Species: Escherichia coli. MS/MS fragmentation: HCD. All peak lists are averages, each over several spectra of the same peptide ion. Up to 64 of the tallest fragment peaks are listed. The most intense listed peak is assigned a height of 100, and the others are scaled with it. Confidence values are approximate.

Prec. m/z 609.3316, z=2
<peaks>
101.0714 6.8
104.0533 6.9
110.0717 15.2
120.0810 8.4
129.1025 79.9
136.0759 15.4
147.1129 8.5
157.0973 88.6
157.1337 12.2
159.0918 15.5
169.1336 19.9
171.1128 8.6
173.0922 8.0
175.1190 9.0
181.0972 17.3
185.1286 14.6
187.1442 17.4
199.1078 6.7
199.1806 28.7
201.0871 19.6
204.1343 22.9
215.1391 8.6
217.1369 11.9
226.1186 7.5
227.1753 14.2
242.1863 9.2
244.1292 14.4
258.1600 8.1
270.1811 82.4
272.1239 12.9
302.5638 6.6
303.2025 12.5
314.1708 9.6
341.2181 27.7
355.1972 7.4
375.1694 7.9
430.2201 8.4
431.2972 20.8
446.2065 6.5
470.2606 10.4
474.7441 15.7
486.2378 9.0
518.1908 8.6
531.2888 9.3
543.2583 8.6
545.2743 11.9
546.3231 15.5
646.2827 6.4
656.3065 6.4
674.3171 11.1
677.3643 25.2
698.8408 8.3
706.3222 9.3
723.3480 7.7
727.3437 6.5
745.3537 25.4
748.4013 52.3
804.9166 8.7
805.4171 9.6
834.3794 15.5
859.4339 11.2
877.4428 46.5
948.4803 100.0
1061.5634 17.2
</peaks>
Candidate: [Carbamyl]-LIAEAMDKVGK [99%]
Modified residues: carbamylation on the N-terminus
Formula: C52H92N14O17S
Calculated mass: 1216.6486 Da
Cleavages seen: 10 of 10
Order taken from the database: none
Identified fragments:
  948.48 y_9
  157.10 b_1
  270.18 b_2
  129.10 a_1
  748.40 y_7
  877.44 y_8
  341.22 b_3
  677.36 y_6
  204.13 y_2
  431.30 y_4
  201.09 internal AE
  1061.56 y_10
  474.74 y_9(2+)
  546.32 y_5
  185.13 internal IA
  244.13 internal DK
  272.12 internal AEA
  303.20 y_3
  157.13 internal IA-28
  859.43 y_8-18
  470.26 b_4
  314.17 internal IAE
  531.29 y_10(2+)
  242.19 a_2
  147.11 y_1
  430.22 y_8-18(2+)
  173.09 internal AE-28
  375.17 internal MDK
  104.05 imm. M
  446.21 internal AMDK